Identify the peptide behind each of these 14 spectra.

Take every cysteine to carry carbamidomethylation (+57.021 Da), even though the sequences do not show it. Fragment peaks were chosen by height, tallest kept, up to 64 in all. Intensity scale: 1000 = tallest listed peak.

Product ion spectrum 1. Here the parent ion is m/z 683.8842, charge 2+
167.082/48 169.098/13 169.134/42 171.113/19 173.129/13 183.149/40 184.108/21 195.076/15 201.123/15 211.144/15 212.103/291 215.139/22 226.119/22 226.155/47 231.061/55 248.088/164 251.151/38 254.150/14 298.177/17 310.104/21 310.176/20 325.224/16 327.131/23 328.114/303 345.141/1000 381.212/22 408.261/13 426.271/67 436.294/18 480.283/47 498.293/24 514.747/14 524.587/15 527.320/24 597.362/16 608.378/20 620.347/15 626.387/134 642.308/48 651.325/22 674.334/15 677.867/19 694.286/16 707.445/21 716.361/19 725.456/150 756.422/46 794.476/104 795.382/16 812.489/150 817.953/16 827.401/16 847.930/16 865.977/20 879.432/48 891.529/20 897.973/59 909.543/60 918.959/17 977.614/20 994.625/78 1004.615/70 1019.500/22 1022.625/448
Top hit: KPTVTVVSPLPND
Estimated confidence: high, 99%
Intensity explained: 82%
Cleavages seen: 9 of 12
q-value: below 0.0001
Peak assignments:
248.088  y2 +ND
345.141  y3 +P
642.308  y6 +SPL
226.155  b2 +KP
426.271  b4 +TV
527.320  b5 +T
626.387  b6 +V
725.456  b7 +V
812.489  b8 +S
909.543  b9 +P
1022.625  b10 +L
231.061  y2-NH3
327.131  y3-H2O
328.114  y3-NH3
310.176  b3-NH3
408.261  b4-H2O
608.378  b6-H2O
707.445  b7-H2O
794.476  b8-H2O
891.529  b9-H2O
1004.615  b10-H2O
994.625  a10
173.129  TV-CO internal
183.149  PL-CO internal
184.108  PN-CO internal
201.123  TV internal
211.144  PL internal
212.103  PN internal
298.177  PTV internal
498.293  PTVTV internal
597.362  PTVTVV internal

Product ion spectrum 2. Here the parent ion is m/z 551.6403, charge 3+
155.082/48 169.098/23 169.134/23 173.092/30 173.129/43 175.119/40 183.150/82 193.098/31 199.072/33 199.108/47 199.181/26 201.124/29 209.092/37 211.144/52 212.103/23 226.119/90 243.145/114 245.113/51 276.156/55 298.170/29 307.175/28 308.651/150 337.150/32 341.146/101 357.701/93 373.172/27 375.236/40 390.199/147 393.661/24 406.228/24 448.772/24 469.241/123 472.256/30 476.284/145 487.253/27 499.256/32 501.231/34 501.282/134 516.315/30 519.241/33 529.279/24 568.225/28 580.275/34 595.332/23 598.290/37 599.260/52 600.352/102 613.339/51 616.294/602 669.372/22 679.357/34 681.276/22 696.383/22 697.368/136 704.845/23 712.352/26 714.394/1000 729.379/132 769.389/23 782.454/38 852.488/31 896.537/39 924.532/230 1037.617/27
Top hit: KGPAFVNPLIPENKE
Estimated confidence: high, 99%
Intensity explained: 75%
Cleavages seen: 9 of 14
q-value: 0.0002
Peak assignments:
276.156  y2 +KE
390.199  y3 +N
519.241  y4 +E
616.294  y5 +P
308.651  y5^2+
729.379  y6 +I
501.282  b5
600.352  b6 +V
714.394  b7 +N
357.701  b7^2+
406.228  b8^2+ +P
924.532  b9 +L
1037.617  b10 +I
373.172  y3-NH3
501.231  y4-H2O
598.290  y5-H2O
712.352  y6-NH3
169.098  b2-NH3
696.383  b7-H2O
697.368  b7-NH3
896.537  a9
155.082  GP internal
183.150  PL-CO internal
211.144  PL internal
212.103  NP internal
226.119  GPA internal
243.145  NK internal
341.146  PEN internal
469.241  PENK internal
529.279  PAFVN internal

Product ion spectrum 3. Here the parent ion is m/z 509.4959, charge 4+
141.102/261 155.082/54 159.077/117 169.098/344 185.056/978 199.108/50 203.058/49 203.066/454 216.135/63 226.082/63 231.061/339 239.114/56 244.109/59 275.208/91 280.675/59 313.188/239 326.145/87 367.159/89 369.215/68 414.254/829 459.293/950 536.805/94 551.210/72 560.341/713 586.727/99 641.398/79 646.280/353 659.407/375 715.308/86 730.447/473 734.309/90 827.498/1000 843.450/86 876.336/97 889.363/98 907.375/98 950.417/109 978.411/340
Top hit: DDSGRETDSSSAPAVTPSKK
Estimated confidence: fairly high, 90%
Intensity explained: 70%
Cleavages seen: 9 of 19
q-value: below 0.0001
Peak assignments:
275.208  y2 +KK
459.293  y4 +PS
560.341  y5 +T
280.675  y5^2+
659.407  y6 +V
730.447  y7 +A
827.498  y8 +P
414.254  y8^2+
536.805  y11^2+ +SSA
231.061  b2 +DD
876.336  b8
641.398  y6-H2O
203.066  a2
141.102  AP-CO internal
159.077  SA internal
169.098  AP internal
199.108  TP internal
216.135  SK internal
313.188  PSK internal
369.215  PAVT internal

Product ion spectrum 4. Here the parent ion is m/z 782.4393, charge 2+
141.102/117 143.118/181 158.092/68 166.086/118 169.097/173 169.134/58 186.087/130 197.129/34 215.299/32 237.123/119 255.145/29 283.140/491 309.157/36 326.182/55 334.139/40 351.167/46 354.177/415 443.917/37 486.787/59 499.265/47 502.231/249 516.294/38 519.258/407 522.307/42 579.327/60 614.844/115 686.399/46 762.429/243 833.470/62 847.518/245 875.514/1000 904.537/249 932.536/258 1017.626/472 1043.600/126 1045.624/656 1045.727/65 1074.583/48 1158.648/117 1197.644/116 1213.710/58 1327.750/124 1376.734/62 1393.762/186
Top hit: GIPVYRFVLPANAF
Estimated confidence: high, 99%
Intensity explained: 63%
Cleavages seen: 9 of 13
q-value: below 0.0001
Peak assignments:
166.086  y1 +F
237.123  y2 +A
351.167  y3 +N
519.258  y5 +PA
1197.644  y10
1393.762  y12 +PV
686.399  b6
833.470  b7 +F
932.536  b8 +V
1045.624  b9 +L
1213.710  b11 +PA
1327.750  b12 +N
334.139  y3-NH3
502.231  y5-NH3
1376.734  y12-NH3
143.118  a2
904.537  a8
1017.626  a9
283.140  PAN internal
354.177  PANA internal
516.294  PVYR internal
762.429  PVYRFV internal

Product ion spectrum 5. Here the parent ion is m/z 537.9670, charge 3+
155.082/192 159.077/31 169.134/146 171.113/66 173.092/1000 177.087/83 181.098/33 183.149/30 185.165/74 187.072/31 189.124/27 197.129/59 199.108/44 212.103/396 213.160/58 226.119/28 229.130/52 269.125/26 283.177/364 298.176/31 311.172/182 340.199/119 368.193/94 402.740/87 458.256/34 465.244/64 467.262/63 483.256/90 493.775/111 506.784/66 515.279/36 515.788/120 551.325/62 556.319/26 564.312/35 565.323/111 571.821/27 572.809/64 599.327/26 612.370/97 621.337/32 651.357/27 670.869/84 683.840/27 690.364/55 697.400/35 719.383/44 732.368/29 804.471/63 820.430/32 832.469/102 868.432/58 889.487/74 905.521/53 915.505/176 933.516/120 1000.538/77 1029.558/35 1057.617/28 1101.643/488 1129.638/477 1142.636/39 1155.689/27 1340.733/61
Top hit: KERASFITPVPGGVGP
Estimated confidence: fairly high, 90%
Intensity explained: 62%
Cleavages seen: 7 of 15
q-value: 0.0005
Peak assignments:
173.092  y2 +GP
483.256  y6
719.383  b6
832.469  b7 +I
933.516  b8 +T
467.262  b8^2+
515.788  b9^2+ +P
1129.638  b10 +V
565.323  b10^2+
1340.733  b13 +PGG
670.869  b13^2+
155.082  y2-H2O
311.172  y4-H2O
915.505  b8-H2O
458.256  b8-H2O^2+
506.784  b9-H2O^2+
556.319  b10-H2O^2+
804.471  a7
905.521  a8
1101.643  a10
212.103  PGG internal
298.176  TPV internal
368.193  PGGVG internal

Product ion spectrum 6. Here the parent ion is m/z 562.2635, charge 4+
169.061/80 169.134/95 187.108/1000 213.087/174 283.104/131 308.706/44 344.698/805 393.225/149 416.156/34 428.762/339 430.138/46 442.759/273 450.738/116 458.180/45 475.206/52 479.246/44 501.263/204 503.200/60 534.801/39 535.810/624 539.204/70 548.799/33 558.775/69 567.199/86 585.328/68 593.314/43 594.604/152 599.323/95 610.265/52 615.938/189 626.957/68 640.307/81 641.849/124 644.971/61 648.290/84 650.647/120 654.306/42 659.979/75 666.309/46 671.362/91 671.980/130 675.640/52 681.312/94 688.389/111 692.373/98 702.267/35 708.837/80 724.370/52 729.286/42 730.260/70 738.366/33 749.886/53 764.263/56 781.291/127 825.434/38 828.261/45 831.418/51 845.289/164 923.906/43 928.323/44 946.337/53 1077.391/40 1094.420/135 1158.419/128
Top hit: EGNM[+15.9949]HYDTPDIRRFDPVPA
Estimated confidence: fairly high, 90%
Intensity explained: 35%
Cleavages seen: 6 of 18
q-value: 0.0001
Peak assignments:
187.108  y2 +PA
535.810  y9^2+
641.849  y11^2+ +PD
692.373  y12^2+ +T
749.886  y13^2+ +D
831.418  y14^2+ +Y
169.061  b2-H2O
283.104  b3-H2O
430.138  b4-H2O
567.199  b5-H2O
730.260  b6-H2O
845.289  b7-H2O
946.337  b8-H2O
1158.419  b10-H2O
416.156  HYD internal

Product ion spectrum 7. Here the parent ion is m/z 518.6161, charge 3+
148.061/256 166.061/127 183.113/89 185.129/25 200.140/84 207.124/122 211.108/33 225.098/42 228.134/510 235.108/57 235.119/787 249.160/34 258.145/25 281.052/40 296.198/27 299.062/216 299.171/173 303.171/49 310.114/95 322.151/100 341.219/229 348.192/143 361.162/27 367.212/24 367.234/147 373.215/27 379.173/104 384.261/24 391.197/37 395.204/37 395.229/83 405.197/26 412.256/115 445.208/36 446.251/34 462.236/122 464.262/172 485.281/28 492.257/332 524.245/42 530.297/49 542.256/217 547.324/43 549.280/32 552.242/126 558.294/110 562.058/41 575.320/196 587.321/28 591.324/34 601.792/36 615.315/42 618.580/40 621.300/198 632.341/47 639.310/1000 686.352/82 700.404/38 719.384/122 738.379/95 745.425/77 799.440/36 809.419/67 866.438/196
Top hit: LNLAYIGAVPHSGIE
Estimated confidence: high, 99%
Intensity explained: 75%
Cleavages seen: 11 of 14
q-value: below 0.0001
Peak assignments:
148.061  y1 +E
405.197  y4 +SGI
542.256  y5 +H
639.310  y6 +P
738.379  y7 +V
809.419  y8 +A
866.438  y9 +G
228.134  b2 +LN
341.219  b3 +L
412.256  b4 +A
575.320  b5 +Y
745.425  b7 +IG
524.245  y5-H2O
621.300  y6-H2O
211.108  b2-NH3
395.229  b4-NH3
558.294  b5-NH3
799.440  b8-NH3
200.140  a2
384.261  a4
547.324  a5
185.129  LA internal
207.124  PH-CO internal
225.098  HS internal
235.108  AY internal
235.119  PH internal
258.145  SGI internal
299.171  NLA internal
322.151  PHS internal
348.192  LAY internal
379.173  PHSG internal
395.204  HSGI internal
462.236  NLAY internal
492.257  PHSGI internal

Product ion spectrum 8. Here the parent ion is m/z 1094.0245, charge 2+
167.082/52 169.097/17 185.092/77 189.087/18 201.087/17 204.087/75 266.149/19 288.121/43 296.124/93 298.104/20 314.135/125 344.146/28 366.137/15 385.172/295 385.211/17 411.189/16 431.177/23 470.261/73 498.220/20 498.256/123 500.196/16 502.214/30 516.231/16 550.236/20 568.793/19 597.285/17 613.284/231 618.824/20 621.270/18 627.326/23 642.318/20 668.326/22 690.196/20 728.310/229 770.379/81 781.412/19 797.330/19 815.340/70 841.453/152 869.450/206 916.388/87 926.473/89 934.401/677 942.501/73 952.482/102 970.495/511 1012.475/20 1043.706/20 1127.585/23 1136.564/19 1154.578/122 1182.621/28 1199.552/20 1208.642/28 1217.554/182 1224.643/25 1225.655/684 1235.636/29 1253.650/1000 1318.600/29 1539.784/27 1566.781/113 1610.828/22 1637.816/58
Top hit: APETRSQVTPSVPSEALDDST
Estimated confidence: fairly high, 90%
Intensity explained: 85%
Cleavages seen: 9 of 20
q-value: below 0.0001
Peak assignments:
550.236  y5
621.270  y6 +A
934.401  y9 +PSE
1217.554  y12 +PSV
1318.600  y13 +T
169.097  b2 +AP
642.318  b6
770.379  b7 +Q
869.450  b8 +V
970.495  b9 +T
1154.578  b11 +PS
1253.650  b12 +V
627.326  b12^2+
1566.781  b15 +PSE
1637.816  b16 +A
189.087  y2-H2O
916.388  y9-H2O
1199.552  y12-H2O
952.482  b9-H2O
1136.564  b11-H2O
568.793  b11-H2O^2+
1235.636  b12-H2O
841.453  a8
942.501  a9
1225.655  a12
167.082  PS-H2O internal
185.092  PS internal
201.087  EA internal
288.121  SEA internal
296.124  PSE-H2O internal
314.135  PSE internal
344.146  LDD internal
385.172  PSEA internal
385.211  VTPS internal
431.177  LDDS internal
498.256  PSEAL internal
597.285  PSVPSE internal
613.284  PSEALD internal

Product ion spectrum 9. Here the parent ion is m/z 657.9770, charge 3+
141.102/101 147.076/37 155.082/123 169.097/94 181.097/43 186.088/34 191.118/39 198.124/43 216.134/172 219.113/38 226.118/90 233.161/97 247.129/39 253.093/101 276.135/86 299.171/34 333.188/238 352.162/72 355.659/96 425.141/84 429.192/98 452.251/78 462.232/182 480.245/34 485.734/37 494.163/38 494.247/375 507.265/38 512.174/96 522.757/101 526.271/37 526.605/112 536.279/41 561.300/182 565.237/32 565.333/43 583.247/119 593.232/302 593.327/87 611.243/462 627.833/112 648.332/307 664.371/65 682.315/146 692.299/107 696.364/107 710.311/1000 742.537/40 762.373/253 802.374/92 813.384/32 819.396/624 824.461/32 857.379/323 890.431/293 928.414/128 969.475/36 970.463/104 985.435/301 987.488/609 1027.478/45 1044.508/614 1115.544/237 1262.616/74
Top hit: HDGDSVVFAGPAGNSVETRG
Estimated confidence: high, 99%
Intensity explained: 85%
Cleavages seen: 15 of 19
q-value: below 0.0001
Peak assignments:
333.188  y3 +TRG
462.232  y4 +E
561.300  y5 +V
648.332  y6 +S
762.373  y7 +N
819.396  y8 +G
890.431  y9 +A
987.488  y10 +P
494.247  y10^2+
1044.508  y11 +G
522.757  y11^2+
1115.544  y12 +A
1262.616  y13 +F
253.093  b2 +HD
425.141  b4 +GD
512.174  b5 +S
611.243  b6 +V
710.311  b7 +V
355.659  b7^2+
857.379  b8 +F
429.192  b8^2+
928.414  b9 +A
985.435  b10 +G
802.374  y8-NH3
969.475  y10-H2O
970.463  y10-NH3
485.734  y10-NH3^2+
1027.478  y11-NH3
494.163  b5-H2O
593.232  b6-H2O
692.299  b7-H2O
583.247  a6
682.315  a7
141.102  PA-CO internal
155.082  GP internal
169.097  PA internal
191.118  FA-CO internal
219.113  FA internal
226.118  AGP internal
276.135  FAG internal

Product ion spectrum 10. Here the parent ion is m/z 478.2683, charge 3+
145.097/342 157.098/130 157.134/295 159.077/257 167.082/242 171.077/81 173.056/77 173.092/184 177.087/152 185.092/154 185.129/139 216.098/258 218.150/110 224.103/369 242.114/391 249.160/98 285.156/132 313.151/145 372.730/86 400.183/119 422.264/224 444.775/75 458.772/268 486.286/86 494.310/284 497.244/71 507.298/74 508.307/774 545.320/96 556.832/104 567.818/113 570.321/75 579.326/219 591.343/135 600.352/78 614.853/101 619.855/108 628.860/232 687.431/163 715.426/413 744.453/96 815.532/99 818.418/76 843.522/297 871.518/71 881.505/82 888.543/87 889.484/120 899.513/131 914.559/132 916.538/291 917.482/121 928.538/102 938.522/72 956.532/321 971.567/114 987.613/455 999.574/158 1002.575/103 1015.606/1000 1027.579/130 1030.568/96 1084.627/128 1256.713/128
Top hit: TAKGLFRAAVPSGAS
Estimated confidence: fairly high, 90%
Intensity explained: 51%
Cleavages seen: 6 of 14
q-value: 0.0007
Peak assignments:
177.087  y2 +AS
173.092  b2 +TA
916.538  b9
458.772  b9^2+
1015.606  b10 +V
508.307  b10^2+
556.832  b11^2+ +P
600.352  b12^2+ +S
1256.713  b13 +G
628.860  b13^2+
159.077  y2-H2O
216.098  y3-H2O
400.183  y5-H2O
899.513  b9-NH3
591.343  b12-H2O^2+
619.855  b13-H2O^2+
145.097  a2
888.543  a9
987.613  a10
224.103  PSG-H2O internal
242.114  PSG internal
313.151  PSGA internal

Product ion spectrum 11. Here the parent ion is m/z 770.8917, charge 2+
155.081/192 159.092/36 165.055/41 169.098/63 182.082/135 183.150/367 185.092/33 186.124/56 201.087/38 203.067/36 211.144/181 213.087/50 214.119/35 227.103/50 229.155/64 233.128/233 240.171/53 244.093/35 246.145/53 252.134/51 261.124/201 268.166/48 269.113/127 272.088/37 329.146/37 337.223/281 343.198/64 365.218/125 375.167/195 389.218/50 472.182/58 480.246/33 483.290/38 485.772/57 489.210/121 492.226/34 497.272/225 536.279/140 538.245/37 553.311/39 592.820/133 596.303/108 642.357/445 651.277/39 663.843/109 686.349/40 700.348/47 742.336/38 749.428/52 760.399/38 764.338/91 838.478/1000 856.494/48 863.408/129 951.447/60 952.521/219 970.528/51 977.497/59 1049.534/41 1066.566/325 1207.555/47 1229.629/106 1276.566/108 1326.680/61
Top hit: VDPYNNPVPRGLEA
Estimated confidence: fairly high, 90%
Intensity explained: 39%
Cleavages seen: 6 of 13
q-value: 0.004
Peak assignments:
642.357  y6
838.478  y8 +PV
952.521  y9 +N
1066.566  y10 +N
1229.629  y11 +Y
1326.680  y12 +P
663.843  y12^2+
201.087  y2-H2O
1049.534  y10-NH3
596.303  b11-H2O^2+
375.167  PYN internal
489.210  PYNN internal
553.311  PRGLE internal

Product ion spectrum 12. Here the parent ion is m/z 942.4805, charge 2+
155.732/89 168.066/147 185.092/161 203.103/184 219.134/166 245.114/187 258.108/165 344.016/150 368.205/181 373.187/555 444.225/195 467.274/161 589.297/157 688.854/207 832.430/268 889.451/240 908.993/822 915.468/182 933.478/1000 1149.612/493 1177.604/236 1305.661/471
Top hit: GPGRVTYTTPFQATTSSL
Estimated confidence: fairly high, 90%
Intensity explained: 70%
Cleavages seen: 8 of 17
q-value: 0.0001
Peak assignments:
219.134  y2 +SL
368.205  b4
467.274  b5 +V
832.430  b8 +TYT
933.478  b9 +T
1177.604  b11 +PF
1305.661  b12 +Q
688.854  b13^2+ +A
915.468  b9-H2O
1149.612  a11
185.092  TT-H2O internal
203.103  TT internal
373.187  PFQ internal
444.225  PFQA internal

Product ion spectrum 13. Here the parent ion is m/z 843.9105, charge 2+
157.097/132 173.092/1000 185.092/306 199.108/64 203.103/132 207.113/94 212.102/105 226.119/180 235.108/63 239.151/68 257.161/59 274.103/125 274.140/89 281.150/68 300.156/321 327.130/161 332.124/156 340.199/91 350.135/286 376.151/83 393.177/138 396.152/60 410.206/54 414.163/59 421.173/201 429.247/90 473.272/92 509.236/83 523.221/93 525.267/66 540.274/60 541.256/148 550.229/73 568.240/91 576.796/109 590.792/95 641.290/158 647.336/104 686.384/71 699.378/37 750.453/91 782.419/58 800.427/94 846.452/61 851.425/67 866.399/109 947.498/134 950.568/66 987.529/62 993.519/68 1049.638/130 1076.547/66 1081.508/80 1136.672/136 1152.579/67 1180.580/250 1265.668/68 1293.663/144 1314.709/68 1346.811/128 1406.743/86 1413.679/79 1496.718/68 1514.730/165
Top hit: FSDAFFNSAVQKATPG
Estimated confidence: fairly high, 90%
Intensity explained: 36%
Cleavages seen: 7 of 15
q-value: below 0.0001
Peak assignments:
173.092  y2 +PG
274.140  y3 +T
473.272  y5 +KA
235.108  b2 +FS
350.135  b3 +D
421.173  b4 +A
568.240  b5 +F
1413.679  b13
1514.730  b14 +T
332.124  b3-H2O
550.229  b5-H2O
1496.718  b14-H2O
207.113  a2
393.177  a4
274.103  SDA internal
429.247  QKAT internal

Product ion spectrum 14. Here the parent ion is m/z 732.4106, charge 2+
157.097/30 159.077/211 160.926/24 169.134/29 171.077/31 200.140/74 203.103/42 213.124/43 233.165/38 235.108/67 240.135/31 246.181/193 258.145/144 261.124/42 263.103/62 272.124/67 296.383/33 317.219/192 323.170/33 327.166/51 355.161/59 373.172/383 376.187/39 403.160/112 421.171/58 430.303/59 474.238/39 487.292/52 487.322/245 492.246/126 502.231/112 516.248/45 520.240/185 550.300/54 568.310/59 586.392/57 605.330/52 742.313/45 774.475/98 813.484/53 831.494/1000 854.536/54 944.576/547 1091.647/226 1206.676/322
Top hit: TGVDFIGSTVGLAKV
Estimated confidence: high, 99%
Intensity explained: 83%
Cleavages seen: 11 of 14
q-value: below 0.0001
Peak assignments:
246.181  y2 +KV
317.219  y3 +A
430.303  y4 +L
487.322  y5 +G
586.392  y6 +V
774.475  y8 +ST
831.494  y9 +G
944.576  y10 +I
1091.647  y11 +F
1206.676  y12 +D
159.077  b2 +TG
258.145  b3 +V
373.172  b4 +D
520.240  b5 +F
813.484  y9-H2O
240.135  b3-H2O
355.161  b4-H2O
502.231  b5-H2O
492.246  a5
157.097  GV internal
200.140  AK internal
235.108  DF-CO internal
263.103  DF internal
272.124  GVD internal
376.187  DFI internal

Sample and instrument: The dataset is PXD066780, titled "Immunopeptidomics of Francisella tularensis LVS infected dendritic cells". No protease digestion was performed before the peptides were measured. The peptides were measured on Q Exactive.